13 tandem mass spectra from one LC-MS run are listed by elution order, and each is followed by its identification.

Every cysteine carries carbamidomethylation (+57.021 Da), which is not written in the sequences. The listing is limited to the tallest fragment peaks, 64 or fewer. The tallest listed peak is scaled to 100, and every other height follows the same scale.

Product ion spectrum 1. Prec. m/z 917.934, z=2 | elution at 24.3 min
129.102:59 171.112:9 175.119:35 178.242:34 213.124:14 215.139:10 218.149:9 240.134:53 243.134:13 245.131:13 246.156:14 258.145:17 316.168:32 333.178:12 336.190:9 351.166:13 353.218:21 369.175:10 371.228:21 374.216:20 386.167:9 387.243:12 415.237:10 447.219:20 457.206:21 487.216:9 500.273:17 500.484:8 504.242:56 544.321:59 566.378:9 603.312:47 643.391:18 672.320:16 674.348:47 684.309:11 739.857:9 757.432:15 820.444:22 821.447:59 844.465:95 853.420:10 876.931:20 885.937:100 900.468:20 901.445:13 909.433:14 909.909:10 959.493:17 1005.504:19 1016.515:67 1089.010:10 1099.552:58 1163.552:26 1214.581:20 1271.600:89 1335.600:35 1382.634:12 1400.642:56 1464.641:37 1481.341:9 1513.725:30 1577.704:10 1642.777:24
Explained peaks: {"175.119": "y1+", "246.156": "y2+", "374.216": "y3+", "544.321": "y5+", "643.391": "y6+", "757.432": "y7+", "844.465": "y8+", "959.493": "y9+", "1016.515": "y10+", "1163.552": "y11+", "1335.600": "y13+", "1464.641": "y14+", "258.145": "b2+", "371.228": "b3+", "500.273": "b4+", "672.320": "b6+", "1099.552": "y11-CH4SO+", "1214.581": "y12-CH4SO+", "1271.600": "y13-CH4SO+", "1400.642": "y14-CH4SO+", "1513.725": "y15-CH4SO+", "1642.777": "y16-CH4SO+", "240.134": "b2-H2O+", "353.218": "b3-H2O+", "885.937": "precursor-CH4SO++"}
Possible peptides:
1) KEIEGDM(ox)GDSNVGLQAR [near certain]

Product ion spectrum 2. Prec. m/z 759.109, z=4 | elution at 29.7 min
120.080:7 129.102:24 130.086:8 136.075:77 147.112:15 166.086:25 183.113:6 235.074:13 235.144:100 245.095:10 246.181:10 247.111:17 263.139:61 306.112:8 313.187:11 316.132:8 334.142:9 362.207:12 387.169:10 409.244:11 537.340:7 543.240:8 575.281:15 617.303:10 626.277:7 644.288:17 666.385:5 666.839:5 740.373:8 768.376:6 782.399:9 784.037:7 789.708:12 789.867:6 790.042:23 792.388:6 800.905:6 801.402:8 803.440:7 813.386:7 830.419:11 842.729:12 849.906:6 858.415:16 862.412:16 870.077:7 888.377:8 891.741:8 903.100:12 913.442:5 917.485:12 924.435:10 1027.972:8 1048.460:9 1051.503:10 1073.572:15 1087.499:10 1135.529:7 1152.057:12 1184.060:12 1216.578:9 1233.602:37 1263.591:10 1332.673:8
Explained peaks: {"147.112": "y1+", "246.181": "y2+", "409.244": "y3+", "537.340": "y4+", "666.385": "y5+", "803.440": "y6+", "917.485": "y7+", "1073.572": "y9+", "1233.602": "y10+", "617.303": "y10++", "1332.673": "y11+", "666.839": "y11++", "740.373": "y12++", "862.412": "y14++", "575.281": "y14+++", "1027.972": "y17++", "1135.529": "y19++", "1184.060": "y20++", "789.708": "y20+++", "813.386": "y21+++", "924.435": "y24+++", "263.139": "b2+", "362.207": "b3+", "129.102": "y1-H2O+", "130.086": "y1-NH3+", "1216.578": "y10-NH3+", "830.419": "y14-CH4SO++", "1152.057": "y20-CH4SO++", "235.144": "a2+", "235.074": "int(M(ox)S)", "245.095": "int(PM(ox))", "247.111": "int(VM(ox))", "306.112": "int(M(ox)SA)", "313.187": "int(PSK)", "316.132": "int(VM(ox)S-H2O)", "334.142": "int(VM(ox)S)", "543.240": "int(PSKDD)", "644.288": "int(PSKDDT)", "120.080": "immonium F", "136.075": "immonium Y", "790.042": "y20+++ 13C"}
Possible peptides:
1) YVVM(ox)SAPSKDDTPM(ox)FVCGVNHEKYVK [near certain]

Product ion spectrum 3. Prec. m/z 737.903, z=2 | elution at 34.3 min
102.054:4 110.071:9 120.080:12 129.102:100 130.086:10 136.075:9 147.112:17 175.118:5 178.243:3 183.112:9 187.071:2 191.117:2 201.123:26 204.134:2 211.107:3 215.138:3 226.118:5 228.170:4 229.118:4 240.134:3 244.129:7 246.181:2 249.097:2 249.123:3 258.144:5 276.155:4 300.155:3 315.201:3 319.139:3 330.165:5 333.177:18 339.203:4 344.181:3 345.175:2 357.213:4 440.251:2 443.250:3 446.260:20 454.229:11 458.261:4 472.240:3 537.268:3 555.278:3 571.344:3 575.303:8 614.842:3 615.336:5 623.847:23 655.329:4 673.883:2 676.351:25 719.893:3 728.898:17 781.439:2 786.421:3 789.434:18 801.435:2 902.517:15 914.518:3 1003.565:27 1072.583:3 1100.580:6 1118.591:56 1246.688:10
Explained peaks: {"147.112": "y1+", "276.155": "y2+", "333.177": "y3+", "446.260": "y4+", "575.303": "y5+", "676.351": "y6+", "789.434": "y7+", "902.517": "y8+", "1003.565": "y9+", "1118.591": "y10+", "1246.688": "y11+", "623.847": "y11++", "229.118": "b2+", "357.213": "b3+", "472.240": "b4+", "129.102": "y1-H2O+", "130.086": "y1-NH3+", "258.144": "y2-H2O+", "330.165": "y6-NH3++", "443.250": "y8-NH3++", "1100.580": "y10-H2O+", "614.842": "y11-H2O++", "615.336": "y11-NH3++", "211.107": "b2-H2O+", "339.203": "b3-H2O+", "454.229": "b4-H2O+", "555.278": "b5-H2O+", "781.439": "b7-H2O+", "102.054": "a1+", "201.123": "a2+", "728.898": "precursor-H2O++", "187.071": "int(GE)", "215.138": "int(TI)", "228.170": "int(VK)", "244.129": "int(KD)", "300.155": "int(ELG)", "344.181": "int(ITE)", "345.175": "int(KDT)", "458.261": "int(KDTI)"}
Possible peptides:
1) EVKDTIITELGEK [near certain]

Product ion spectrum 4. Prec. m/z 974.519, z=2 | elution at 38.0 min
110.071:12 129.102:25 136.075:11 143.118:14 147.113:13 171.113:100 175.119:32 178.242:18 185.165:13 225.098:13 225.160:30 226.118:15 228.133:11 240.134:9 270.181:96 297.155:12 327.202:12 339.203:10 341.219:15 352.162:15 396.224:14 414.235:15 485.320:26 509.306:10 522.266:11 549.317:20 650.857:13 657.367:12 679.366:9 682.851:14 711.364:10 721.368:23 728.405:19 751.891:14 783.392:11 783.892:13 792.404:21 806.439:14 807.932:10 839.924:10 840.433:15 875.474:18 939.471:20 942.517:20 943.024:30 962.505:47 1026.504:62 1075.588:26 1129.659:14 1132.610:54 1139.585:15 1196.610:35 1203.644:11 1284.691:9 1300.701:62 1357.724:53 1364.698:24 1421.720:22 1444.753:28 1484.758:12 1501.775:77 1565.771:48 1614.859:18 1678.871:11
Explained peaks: {"175.119": "y1+", "549.317": "y4+", "721.368": "y6+", "792.404": "y7+", "939.471": "y8+", "1026.504": "y9+", "1139.585": "y10+", "1196.610": "y11+", "1364.698": "y13+", "682.851": "y13++", "1421.720": "y14+", "711.364": "y14++", "1565.771": "y16+", "783.392": "y16++", "1678.871": "y17+", "839.924": "y17++", "171.113": "b2+", "270.181": "b3+", "1284.691": "b15+", "485.320": "y4-CH4SO+", "657.367": "y6-CH4SO+", "728.405": "y7-CH4SO+", "875.474": "y8-CH4SO+", "962.505": "y9-CH4SO+", "1075.588": "y10-CH4SO+", "1132.610": "y11-CH4SO+", "1203.644": "y12-CH4SO+", "1300.701": "y13-CH4SO+", "650.857": "y13-CH4SO++", "1357.724": "y14-CH4SO+", "679.366": "y14-CH4SO++", "1444.753": "y15-CH4SO+", "1501.775": "y16-CH4SO+", "1614.859": "y17-CH4SO+", "807.932": "y17-CH4SO++", "509.306": "b6-H2O+", "143.118": "a2+", "942.517": "precursor-CH4SO++", "226.118": "int(GPA)", "339.203": "int(PAGL)", "341.219": "int(AVIG)", "783.892": "y16++ 13C", "943.024": "precursor-CH4SO++ 13C"}
Possible peptides:
1) VAVIGSGPAGLSFAGDM(ox)VKR [near certain]

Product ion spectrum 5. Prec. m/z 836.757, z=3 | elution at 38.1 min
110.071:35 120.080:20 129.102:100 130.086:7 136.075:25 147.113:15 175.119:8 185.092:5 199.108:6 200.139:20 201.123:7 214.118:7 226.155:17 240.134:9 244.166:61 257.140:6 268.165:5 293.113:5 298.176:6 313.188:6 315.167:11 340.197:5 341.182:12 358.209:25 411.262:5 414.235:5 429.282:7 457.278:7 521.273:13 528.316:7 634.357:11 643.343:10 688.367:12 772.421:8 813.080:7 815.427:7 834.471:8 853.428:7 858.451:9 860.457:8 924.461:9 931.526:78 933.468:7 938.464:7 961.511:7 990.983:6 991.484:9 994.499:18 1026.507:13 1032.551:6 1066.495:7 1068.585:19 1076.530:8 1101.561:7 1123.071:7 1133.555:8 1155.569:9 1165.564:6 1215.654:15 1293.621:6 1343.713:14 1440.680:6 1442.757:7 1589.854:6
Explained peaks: {"147.113": "y1+", "244.166": "y2+", "521.273": "y4+", "634.357": "y5+", "834.471": "y7+", "931.526": "y8+", "1068.585": "y9+", "1215.654": "y10+", "1343.713": "y11+", "1589.854": "y13+", "933.468": "y15++", "990.983": "y16++", "1026.507": "y17++", "813.080": "y21+++", "200.139": "b2+", "358.209": "b4+", "457.278": "b5+", "528.316": "b6+", "643.343": "b7+", "1066.495": "b10+", "1165.564": "b11+", "1293.621": "b12+", "1440.680": "b13+", "994.499": "b18++", "129.102": "y1-H2O+", "130.086": "y1-NH3+", "226.155": "y2-H2O+", "924.461": "y15-H2O++", "240.134": "b3-NH3+", "120.080": "b3-H2O++", "340.197": "b4-H2O+", "341.182": "b4-NH3+", "1101.561": "b11-CH4SO+", "429.282": "a5+", "815.427": "precursor-CH4SO+++", "199.108": "int(PT)", "201.123": "int(TV)", "298.176": "int(PTV)", "411.262": "int(PTVL)", "688.367": "int(PTVLYN)", "110.071": "immonium H", "136.075": "immonium Y", "991.484": "y16++ 13C"}
Possible peptides:
1) AKGTVADM(ox)EFVQFHPTVLYNPK [near certain]

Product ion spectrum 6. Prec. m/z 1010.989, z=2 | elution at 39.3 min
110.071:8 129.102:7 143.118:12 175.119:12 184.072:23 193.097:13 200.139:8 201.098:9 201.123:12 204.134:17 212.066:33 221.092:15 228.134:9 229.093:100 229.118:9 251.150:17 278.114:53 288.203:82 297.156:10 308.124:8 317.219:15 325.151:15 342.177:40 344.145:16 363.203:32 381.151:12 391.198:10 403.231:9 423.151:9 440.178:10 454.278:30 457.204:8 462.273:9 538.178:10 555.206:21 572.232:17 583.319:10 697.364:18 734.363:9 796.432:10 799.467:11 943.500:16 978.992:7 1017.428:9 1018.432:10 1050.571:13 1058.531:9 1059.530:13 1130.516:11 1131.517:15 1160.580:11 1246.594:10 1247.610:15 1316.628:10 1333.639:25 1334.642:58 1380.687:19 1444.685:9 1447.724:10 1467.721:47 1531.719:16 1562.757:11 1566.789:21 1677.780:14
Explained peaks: {"175.119": "y1+", "288.203": "y2+", "403.231": "y3+", "1444.685": "y13+", "1531.719": "y14+", "221.092": "b2+", "278.114": "b3+", "391.198": "b4+", "799.467": "y7-CH4SO+", "1050.571": "y9-CH4SO+", "1380.687": "y13-CH4SO+", "1467.721": "y14-CH4SO+", "1566.789": "y15-CH4SO+", "193.097": "a2+", "363.203": "a4+", "978.992": "precursor-CH4SO++", "110.071": "immonium H"}
Possible peptides:
1) GYGIVSGGTDNHSM(ox)LLDLR [very likely]

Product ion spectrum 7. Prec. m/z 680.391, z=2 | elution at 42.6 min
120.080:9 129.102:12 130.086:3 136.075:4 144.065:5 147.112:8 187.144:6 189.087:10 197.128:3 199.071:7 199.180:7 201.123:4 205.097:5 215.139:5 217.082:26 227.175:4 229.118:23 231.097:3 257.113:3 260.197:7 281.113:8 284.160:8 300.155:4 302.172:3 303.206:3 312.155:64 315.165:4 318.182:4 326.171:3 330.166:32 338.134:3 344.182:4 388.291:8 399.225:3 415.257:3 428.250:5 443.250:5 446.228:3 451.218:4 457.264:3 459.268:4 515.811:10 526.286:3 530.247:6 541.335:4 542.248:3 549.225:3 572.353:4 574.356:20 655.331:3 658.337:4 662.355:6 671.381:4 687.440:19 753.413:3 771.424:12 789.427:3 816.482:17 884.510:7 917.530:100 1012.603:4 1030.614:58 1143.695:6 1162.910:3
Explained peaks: {"147.112": "y1+", "260.197": "y2+", "388.291": "y3+", "574.356": "y5+", "687.440": "y6+", "816.482": "y7+", "917.530": "y8+", "459.268": "y8++", "1030.614": "y9+", "515.811": "y9++", "1143.695": "y10+", "572.353": "y10++", "217.082": "b2+", "330.166": "b3+", "443.250": "b4+", "129.102": "y1-H2O+", "130.086": "y1-NH3+", "1012.603": "y9-H2O+", "199.071": "b2-H2O+", "312.155": "b3-H2O+", "526.286": "b5-H2O+", "655.331": "b6-H2O+", "189.087": "a2+", "302.172": "a3+", "415.257": "a4+", "671.381": "precursor-H2O++", "187.144": "int(TI-CO)", "197.128": "int(TI-H2O)", "199.180": "int(II-CO)", "215.139": "int(TI)", "227.175": "int(II)", "231.097": "int(TE)", "300.155": "int(ELG)", "315.165": "int(GEK)", "326.171": "int(ITE-H2O)", "344.182": "int(ITE)", "428.250": "int(LGEK)", "457.264": "int(IITE)"}
Possible peptides:
1) DTIITELGEKLK [near certain]

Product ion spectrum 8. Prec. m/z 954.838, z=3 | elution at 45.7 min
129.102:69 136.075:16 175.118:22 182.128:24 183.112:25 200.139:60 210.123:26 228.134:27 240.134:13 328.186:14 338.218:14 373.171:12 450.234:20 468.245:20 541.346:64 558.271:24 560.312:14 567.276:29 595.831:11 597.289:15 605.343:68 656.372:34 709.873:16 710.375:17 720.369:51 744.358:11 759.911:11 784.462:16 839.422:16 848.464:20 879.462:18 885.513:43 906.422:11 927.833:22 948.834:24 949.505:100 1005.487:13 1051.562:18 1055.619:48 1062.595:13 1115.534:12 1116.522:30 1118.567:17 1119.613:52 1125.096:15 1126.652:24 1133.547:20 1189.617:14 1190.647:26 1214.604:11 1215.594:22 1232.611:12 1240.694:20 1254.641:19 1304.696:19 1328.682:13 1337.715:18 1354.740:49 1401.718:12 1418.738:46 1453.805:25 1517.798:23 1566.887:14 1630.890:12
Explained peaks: {"175.118": "y1+", "605.343": "y5+", "720.369": "y6+", "848.464": "y7+", "949.505": "y8+", "1062.595": "y9+", "1119.613": "y10+", "560.312": "y10++", "1190.647": "y11+", "595.831": "y11++", "1304.696": "y12+", "1418.738": "y13+", "709.873": "y13++", "1517.798": "y14+", "1630.890": "y15+", "1051.562": "y20++", "1125.096": "y21++", "1189.617": "y22++", "228.134": "b2+", "1133.547": "b10+", "567.276": "b10++", "1232.611": "b11+", "541.346": "y5-CH4SO+", "656.372": "y6-CH4SO+", "784.462": "y7-CH4SO+", "885.513": "y8-CH4SO+", "1055.619": "y10-CH4SO+", "1126.652": "y11-CH4SO+", "1240.694": "y12-CH4SO+", "1354.740": "y13-CH4SO+", "1401.718": "y13-NH3+", "1453.805": "y14-CH4SO+", "1566.887": "y15-CH4SO+", "210.123": "b2-H2O+", "338.218": "b3-H2O+", "468.245": "b4-NH3+", "597.289": "b5-NH3+", "744.358": "b6-NH3+", "1115.534": "b10-H2O+", "1116.522": "b10-NH3+", "558.271": "b10-H2O++", "1214.604": "b11-H2O+", "1215.594": "b11-NH3+", "200.139": "a2+", "948.834": "precursor-H2O+++", "328.186": "int(IDV)", "373.171": "int(GSID)", "710.375": "y13++ 13C"}
Possible peptides:
1) QVKEEFGSIDVLVNNAGITKDGLM(ox)LR [near certain]

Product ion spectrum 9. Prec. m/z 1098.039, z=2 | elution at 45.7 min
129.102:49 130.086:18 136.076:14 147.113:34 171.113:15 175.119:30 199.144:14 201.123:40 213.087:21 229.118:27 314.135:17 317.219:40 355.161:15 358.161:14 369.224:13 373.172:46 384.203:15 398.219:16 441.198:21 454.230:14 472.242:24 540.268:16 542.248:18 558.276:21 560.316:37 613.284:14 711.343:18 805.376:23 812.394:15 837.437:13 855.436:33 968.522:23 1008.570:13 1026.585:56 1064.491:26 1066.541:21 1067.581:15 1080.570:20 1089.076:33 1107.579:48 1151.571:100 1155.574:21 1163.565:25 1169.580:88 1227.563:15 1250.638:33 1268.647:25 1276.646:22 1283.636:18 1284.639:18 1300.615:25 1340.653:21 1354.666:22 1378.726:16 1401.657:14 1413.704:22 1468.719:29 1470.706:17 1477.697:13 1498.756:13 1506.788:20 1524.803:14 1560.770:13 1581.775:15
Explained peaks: {"147.113": "y1+", "317.219": "y3+", "1227.563": "y11+", "1340.653": "y12+", "1477.697": "y13+", "373.172": "b4+", "472.242": "b5+", "855.436": "b8+", "968.522": "b9+", "1067.581": "b10+", "130.086": "y1-NH3+", "1064.491": "y10-CH4SO+", "1163.565": "y11-CH4SO+", "1276.646": "y12-CH4SO+", "1413.704": "y13-CH4SO+", "1560.770": "y14-CH4SO+", "355.161": "b4-H2O+", "454.230": "b5-H2O+", "129.102": "a2+", "384.203": "int(VFH)", "398.219": "int(FHI)"}
Possible peptides:
1) VGSEVVFHIVGEDM(ox)TFDGIK [very likely]

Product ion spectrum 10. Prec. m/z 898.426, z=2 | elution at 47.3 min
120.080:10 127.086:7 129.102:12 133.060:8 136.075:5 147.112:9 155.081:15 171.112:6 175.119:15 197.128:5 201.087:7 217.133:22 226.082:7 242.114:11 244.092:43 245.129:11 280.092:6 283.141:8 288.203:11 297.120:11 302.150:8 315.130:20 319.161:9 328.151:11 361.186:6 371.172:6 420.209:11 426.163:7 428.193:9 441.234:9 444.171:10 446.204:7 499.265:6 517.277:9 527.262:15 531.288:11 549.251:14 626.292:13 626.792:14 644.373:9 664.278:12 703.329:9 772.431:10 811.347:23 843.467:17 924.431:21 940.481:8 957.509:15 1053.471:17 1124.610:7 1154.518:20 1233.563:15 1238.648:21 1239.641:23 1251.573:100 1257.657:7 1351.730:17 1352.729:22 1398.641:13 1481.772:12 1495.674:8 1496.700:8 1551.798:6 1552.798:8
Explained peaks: {"147.112": "y1+", "319.161": "y3+", "420.209": "y4+", "549.251": "y5+", "664.278": "y6+", "811.347": "y7+", "924.431": "y8+", "1053.471": "y9+", "1154.518": "y10+", "1251.573": "y11+", "626.292": "y11++", "1398.641": "y12+", "1233.563": "y11-H2O+", "283.141": "b4-H2O+", "527.262": "b6-H2O+", "129.102": "a2+", "242.114": "int(SGP)", "302.150": "int(GPF)", "328.151": "int(PTE)", "441.234": "int(PTEL)", "703.329": "int(PTELFD)", "120.080": "immonium F", "626.792": "y11++ 13C"}
Possible peptides:
1) VGSGPFPTELFDETGDK [near certain]

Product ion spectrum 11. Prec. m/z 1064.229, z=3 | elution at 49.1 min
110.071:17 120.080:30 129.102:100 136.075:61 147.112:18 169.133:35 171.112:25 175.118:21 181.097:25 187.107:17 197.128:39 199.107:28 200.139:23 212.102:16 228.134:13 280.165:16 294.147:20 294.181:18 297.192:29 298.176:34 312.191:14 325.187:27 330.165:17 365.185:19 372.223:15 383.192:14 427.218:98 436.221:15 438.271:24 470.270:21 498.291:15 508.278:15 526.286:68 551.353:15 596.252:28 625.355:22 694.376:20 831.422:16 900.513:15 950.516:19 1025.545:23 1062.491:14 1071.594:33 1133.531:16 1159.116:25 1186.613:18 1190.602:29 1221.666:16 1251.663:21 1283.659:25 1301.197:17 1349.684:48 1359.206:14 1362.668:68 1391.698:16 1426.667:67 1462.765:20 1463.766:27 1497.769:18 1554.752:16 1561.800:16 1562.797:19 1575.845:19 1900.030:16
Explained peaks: {"147.112": "y1+", "294.147": "y2+", "365.185": "y3+", "436.221": "y4+", "596.252": "y5+", "1426.667": "y12+", "1554.752": "y13+", "1190.602": "y21++", "1283.659": "y23++", "1497.769": "y27++", "197.128": "b2+", "298.176": "b3+", "526.286": "b5+", "625.355": "b6+", "1025.545": "b10+", "129.102": "y1-H2O+", "372.223": "y4-CH4SO+", "1362.668": "y12-CH4SO+", "1561.800": "y14-CH4SO+", "1251.663": "y23-CH4SO++", "280.165": "b3-H2O+", "508.278": "b5-H2O+", "694.376": "b7-H2O+", "1221.666": "b12-H2O+", "169.133": "a2+", "498.291": "a5+", "294.181": "int(PTL-H2O)", "297.192": "int(AKP)", "312.191": "int(PTL)", "330.165": "int(TLD)", "427.218": "int(PTLD)", "136.075": "immonium Y", "1562.797": "y14-CH4SO+ 13C"}
Possible peptides:
1) VPTLDVSVVDLTVNLAKPAKYEEICAAM(ox)K [very likely]

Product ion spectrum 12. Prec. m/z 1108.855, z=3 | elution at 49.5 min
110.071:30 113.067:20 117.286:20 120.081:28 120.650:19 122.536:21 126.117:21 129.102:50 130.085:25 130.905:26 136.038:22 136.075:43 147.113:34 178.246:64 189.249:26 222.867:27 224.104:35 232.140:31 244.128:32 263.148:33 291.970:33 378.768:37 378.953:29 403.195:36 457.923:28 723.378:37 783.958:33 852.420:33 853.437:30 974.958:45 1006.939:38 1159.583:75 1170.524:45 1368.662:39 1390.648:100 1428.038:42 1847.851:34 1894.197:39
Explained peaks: {"232.140": "y2+", "723.378": "y7+", "852.420": "y8+", "1159.583": "y11+", "1847.851": "y17+", "974.958": "y18++", "1170.524": "y21++", "1390.648": "y25++", "244.128": "b3+", "129.102": "a2+", "110.071": "immonium H", "120.081": "immonium F", "136.075": "immonium Y"}
Possible peptides:
1) VGSGPFPTELFDETGDKLCDLGHEYGAVTGR [very likely]

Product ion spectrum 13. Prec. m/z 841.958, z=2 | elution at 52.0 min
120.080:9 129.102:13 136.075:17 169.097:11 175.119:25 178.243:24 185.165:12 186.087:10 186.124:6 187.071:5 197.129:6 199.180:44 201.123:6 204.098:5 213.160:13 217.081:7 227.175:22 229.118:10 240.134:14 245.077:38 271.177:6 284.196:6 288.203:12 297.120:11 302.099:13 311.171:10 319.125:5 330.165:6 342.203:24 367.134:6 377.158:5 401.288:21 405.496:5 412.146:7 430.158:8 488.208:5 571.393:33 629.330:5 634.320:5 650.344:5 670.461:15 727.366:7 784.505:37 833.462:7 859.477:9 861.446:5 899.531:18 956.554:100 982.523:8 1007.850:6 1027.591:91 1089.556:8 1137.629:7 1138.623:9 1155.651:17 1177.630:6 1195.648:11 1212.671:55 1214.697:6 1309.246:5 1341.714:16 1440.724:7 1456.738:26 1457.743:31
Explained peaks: {"175.119": "y1+", "288.203": "y2+", "401.288": "y3+", "571.393": "y5+", "670.461": "y6+", "784.505": "y7+", "899.531": "y8+", "956.554": "y9+", "1027.591": "y10+", "1155.651": "y11+", "1212.671": "y12+", "1341.714": "y13+", "1456.738": "y14+", "227.175": "b2+", "342.203": "b3+", "727.366": "b7+", "271.177": "y2-NH3+", "1137.629": "y11-H2O+", "1138.623": "y11-NH3+", "1195.648": "y12-NH3+", "199.180": "a2+", "186.087": "int(GQ)", "187.071": "int(EG)", "201.123": "int(LD-CO)", "217.081": "int(DE-CO)", "229.118": "int(LD)", "245.077": "int(DE)", "284.196": "int(GLL)", "302.099": "int(DEG)", "430.158": "int(DEGQ)", "1457.743": "y14+ 13C"}
Possible peptides:
1) LLDEGQAGDNVGLLLR [near certain]

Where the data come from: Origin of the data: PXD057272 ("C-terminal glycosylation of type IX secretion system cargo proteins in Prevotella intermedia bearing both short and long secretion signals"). Origin (species): Prevotella intermedia ATCC 25611 = DSM 20706. Sample details: strain: ATCC 25611; medium: brain-heart infusion and tryptic soy broth with hemin, vitamin K and cysteine; time: 24 h growth. Peptides were generated by digestion with trypsin. The mass spectrometer used for acquisition was Orbitrap Fusion Lumos.